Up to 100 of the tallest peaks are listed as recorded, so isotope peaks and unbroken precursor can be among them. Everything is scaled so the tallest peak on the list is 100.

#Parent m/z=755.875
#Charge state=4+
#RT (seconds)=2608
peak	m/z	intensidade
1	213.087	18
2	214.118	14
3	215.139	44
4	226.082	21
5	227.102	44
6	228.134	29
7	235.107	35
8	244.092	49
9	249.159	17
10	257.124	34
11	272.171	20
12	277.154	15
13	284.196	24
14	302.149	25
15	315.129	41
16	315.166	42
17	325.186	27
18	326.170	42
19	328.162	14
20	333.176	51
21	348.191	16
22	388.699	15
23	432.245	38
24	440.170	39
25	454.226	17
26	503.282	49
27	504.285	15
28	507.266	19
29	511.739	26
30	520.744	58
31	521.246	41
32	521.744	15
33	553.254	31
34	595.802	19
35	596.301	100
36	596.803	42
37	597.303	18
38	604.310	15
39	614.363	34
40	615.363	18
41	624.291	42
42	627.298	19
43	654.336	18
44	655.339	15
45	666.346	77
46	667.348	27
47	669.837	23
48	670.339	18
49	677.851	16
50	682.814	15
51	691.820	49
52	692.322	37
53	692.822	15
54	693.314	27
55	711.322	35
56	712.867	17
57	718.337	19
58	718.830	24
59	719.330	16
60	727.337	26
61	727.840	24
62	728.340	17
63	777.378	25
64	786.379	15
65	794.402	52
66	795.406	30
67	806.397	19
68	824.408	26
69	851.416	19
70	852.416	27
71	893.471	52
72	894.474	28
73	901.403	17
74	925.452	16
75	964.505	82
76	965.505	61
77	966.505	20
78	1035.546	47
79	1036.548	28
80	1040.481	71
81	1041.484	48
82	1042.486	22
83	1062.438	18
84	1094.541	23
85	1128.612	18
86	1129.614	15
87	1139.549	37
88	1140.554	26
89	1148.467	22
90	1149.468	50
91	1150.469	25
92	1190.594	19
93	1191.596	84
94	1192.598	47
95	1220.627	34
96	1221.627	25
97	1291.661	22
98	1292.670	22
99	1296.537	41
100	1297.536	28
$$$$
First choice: C(+71.04)AAHVASLTDVNEAYLAGQAAVQYAVEGK (70%)
Measured neutral mass: 3019.471 Da
Labelled peaks: 214.118 = internal VN | 215.139 = internal LT | 226.082 = internal NE-H2O | 228.134 = internal VQ | 235.107 = internal AY | 244.092 = internal NE | 249.159 = internal YL-CO | 257.124 = internal AGQ | 277.154 = internal YL | 315.129 = internal NEA | 315.166 = y3-H2O | 328.162 = internal AGQA | 333.176 = y3 | 348.191 = internal AYL | 388.699 = y7-H2O²⁺ | 432.245 = y4 | 454.226 = b9-H2O²⁺ | 503.282 = y5 | 504.285 = y5 iso1 | 511.739 = b10-H2O²⁺ | 520.744 = b10²⁺ | 521.246 = b10²⁺ iso1 | 521.744 = b10²⁺ iso2 | 553.254 = b5 | 624.291 = b6 | 627.298 = b12²⁺ | 666.346 = y6 | 667.348 = y6 iso1 | 682.814 = b13-H2O²⁺ | 691.820 = b13²⁺ | 692.322 = b13²⁺ iso1 | 692.822 = b13²⁺ iso2 | 693.314 = b7-H2O | 711.322 = b7 | 718.337 = b14-H2O²⁺ | 718.830 = b14-NH3²⁺ | 719.330 = b14-NH3²⁺ iso1 | 727.337 = b14²⁺ | 727.840 = b14²⁺ iso1 | 728.340 = b14²⁺ iso2 | 777.378 = y7-NH3 | 794.402 = y7 | 795.406 = y7 iso1 | 806.397 = b8-H2O | 824.408 = b8 | 893.471 = y8 | 894.474 = y8 iso1 | 925.452 = b9 | 964.505 = y9 | 965.505 = y9 iso1 | 966.505 = y9 iso2 | 1035.546 = y10 | 1036.548 = y10 iso1 | 1040.481 = b10 | 1041.484 = b10 iso1 | 1042.486 = b10 iso2 | 1139.549 = b11 | 1140.554 = b11 iso1 | 1190.594 = y23-NH3²⁺ | 1220.627 = y12 | 1221.627 = y12 iso1 | 1291.661 = y13 | 1292.670 = y13 iso1

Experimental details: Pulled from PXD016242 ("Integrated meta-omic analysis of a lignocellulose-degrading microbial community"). The sample: organism: SEM1b microbial consortium (Ruminiclostridium thermocellum, Coprothermobacter proteolyticus, Methanothermobacter thermautotrophicus and others); material: cells from culture; medium: spruce cellulose medium; time: 18 h. Digested with trypsin. The instrument was Q Exactive, and the fragmentation method was HCD.